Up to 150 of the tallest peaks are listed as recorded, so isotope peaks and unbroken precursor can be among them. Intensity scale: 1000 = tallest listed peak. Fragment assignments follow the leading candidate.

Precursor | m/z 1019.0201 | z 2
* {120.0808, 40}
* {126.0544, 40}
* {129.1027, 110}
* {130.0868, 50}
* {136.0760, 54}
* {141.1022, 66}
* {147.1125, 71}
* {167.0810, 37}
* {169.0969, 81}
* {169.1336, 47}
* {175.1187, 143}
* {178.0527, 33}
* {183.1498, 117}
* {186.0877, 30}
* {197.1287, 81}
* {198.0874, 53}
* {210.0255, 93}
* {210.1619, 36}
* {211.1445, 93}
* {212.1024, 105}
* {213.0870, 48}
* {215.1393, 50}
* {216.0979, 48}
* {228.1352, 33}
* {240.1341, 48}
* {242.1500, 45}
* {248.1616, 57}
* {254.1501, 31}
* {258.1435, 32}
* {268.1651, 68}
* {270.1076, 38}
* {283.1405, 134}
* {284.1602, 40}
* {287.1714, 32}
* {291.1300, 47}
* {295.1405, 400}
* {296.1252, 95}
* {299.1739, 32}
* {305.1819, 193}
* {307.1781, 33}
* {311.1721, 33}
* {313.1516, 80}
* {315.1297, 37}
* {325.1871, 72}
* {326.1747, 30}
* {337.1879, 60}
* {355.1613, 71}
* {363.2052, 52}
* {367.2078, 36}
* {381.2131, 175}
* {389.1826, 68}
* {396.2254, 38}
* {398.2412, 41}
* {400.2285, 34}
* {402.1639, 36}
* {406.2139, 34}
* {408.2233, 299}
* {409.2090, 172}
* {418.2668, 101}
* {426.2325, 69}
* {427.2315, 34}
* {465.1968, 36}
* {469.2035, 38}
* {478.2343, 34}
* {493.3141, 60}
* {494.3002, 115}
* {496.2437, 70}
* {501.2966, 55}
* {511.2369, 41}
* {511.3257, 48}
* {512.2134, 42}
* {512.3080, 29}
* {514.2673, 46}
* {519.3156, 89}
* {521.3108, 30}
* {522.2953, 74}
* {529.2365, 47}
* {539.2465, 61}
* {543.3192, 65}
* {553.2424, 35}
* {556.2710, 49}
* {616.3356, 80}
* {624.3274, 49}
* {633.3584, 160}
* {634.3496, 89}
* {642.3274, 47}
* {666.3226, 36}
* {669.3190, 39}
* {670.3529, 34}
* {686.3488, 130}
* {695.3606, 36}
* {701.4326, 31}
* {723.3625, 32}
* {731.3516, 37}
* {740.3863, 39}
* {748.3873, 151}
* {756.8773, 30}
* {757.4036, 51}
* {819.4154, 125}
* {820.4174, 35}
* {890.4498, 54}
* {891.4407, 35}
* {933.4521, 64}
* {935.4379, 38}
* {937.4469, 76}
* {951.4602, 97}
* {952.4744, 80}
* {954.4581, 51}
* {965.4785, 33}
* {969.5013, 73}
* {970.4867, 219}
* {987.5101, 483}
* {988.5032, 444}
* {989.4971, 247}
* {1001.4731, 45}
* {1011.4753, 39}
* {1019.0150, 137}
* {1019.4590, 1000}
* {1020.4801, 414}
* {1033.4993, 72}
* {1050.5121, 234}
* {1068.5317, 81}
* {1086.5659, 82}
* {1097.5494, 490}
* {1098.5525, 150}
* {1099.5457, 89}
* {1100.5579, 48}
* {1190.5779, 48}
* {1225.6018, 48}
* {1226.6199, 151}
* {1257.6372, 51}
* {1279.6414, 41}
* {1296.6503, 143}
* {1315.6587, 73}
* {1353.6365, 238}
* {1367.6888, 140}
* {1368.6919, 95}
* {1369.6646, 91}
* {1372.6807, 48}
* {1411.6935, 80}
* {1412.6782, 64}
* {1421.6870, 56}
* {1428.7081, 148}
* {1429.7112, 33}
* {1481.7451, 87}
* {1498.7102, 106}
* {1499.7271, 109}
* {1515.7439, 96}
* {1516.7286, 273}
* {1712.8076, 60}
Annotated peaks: no ion series assigned
Sequences that fit: no reliable match

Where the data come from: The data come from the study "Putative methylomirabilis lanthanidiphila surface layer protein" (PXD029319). The material is from Candidatus Methylomirabilis lanthanidiphila. Recorded for this sample: material: enriched S-layer patches from bioreactor enrichment culture; medium: nitrite mineral medium with methane; extract: S-layer enrichment (SDS boiling, ultracentrifugation). The proteins had been digested by trypsin. The instrument was Q Exactive.